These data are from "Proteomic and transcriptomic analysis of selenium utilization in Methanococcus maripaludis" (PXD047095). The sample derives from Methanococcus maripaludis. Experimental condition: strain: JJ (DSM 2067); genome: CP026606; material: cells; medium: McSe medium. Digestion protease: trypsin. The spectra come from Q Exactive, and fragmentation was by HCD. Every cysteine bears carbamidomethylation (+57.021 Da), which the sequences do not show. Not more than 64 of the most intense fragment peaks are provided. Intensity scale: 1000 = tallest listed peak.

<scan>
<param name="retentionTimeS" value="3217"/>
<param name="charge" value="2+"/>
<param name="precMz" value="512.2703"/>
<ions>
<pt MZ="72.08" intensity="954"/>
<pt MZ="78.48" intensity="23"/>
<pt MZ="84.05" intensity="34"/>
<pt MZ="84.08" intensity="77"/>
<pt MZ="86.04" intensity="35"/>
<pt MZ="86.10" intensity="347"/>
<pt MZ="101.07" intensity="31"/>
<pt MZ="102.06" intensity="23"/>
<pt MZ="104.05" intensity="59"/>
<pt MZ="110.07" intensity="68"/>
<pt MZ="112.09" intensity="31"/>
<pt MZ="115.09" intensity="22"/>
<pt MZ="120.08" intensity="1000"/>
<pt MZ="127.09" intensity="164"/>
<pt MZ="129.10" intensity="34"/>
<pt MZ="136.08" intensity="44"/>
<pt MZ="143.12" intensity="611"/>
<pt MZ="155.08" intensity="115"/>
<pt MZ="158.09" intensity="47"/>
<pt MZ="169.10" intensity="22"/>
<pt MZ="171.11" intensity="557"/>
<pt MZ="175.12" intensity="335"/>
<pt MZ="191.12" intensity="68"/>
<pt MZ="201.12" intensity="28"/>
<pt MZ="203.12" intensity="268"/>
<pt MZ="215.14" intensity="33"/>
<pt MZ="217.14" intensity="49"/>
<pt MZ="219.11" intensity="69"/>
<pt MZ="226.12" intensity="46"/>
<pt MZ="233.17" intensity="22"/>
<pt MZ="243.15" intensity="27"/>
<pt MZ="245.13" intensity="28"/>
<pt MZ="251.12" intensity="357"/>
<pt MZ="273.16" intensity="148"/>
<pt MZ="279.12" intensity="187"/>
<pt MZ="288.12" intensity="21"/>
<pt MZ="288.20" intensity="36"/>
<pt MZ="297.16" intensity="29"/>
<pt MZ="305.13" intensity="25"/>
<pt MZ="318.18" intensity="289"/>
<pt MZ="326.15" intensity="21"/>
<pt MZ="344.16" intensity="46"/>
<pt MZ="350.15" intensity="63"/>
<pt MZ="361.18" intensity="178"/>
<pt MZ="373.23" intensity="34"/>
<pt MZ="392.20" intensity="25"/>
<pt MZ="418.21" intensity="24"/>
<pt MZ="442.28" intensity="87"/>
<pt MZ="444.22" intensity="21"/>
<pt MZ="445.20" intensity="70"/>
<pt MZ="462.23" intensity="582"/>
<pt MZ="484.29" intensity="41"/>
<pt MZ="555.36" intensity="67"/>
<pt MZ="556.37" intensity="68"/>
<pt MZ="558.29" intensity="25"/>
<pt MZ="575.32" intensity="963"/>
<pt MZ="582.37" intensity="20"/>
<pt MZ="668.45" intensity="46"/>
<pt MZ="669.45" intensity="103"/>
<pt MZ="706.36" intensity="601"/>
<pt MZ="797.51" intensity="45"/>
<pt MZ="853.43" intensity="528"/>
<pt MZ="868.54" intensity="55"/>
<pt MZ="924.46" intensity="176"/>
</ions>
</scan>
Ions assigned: y1 at 175.12 | y3 at 361.18 | y4 at 462.23 | y5 at 575.32 | y6 at 706.36 | y7 at 853.43 | y8 at 924.46 | b2 at 171.11 | b3 at 318.18 | y1-NH3 at 158.09 | y3-NH3 at 344.16 | y4-H2O at 444.22 | y4-NH3 at 445.20 | y5-NH3 at 558.29 | y7-H2O(2+) at 418.21 | a2 at 143.12 | internal-AF-CO at 191.12 | internal-IT at 215.14 | internal-MI-CO at 217.14 | internal-AF at 219.11 | internal-MI at 245.13 | internal-FM-CO at 251.12 | internal-FM at 279.12 | internal-TGE at 288.12 | internal-AFM at 350.15 | internal-FMI at 392.20 | V immonium at 72.08 | E-H2O immonium at 84.05 | L/I immonium at 86.10 | E immonium at 102.06 | M immonium at 104.05 | R-NH3 immonium at 112.09 | F immonium at 120.08
Candidate: VAFMITGER (99%)
Chemical formula: C45H74N12O13S
Calculated mass: 1022.5219 Da
Share of listed intensity explained: 82%
Bond coverage: 7 of 8
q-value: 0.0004
Neutral mass: 1022.526 Da
Another precursor seems to contribute: GPAQIIPAVR (2+, m/z 511.31): b2 at 155.08 | b3 at 226.12 | y4 at 442.28 | y5 at 555.36 | y6 at 668.45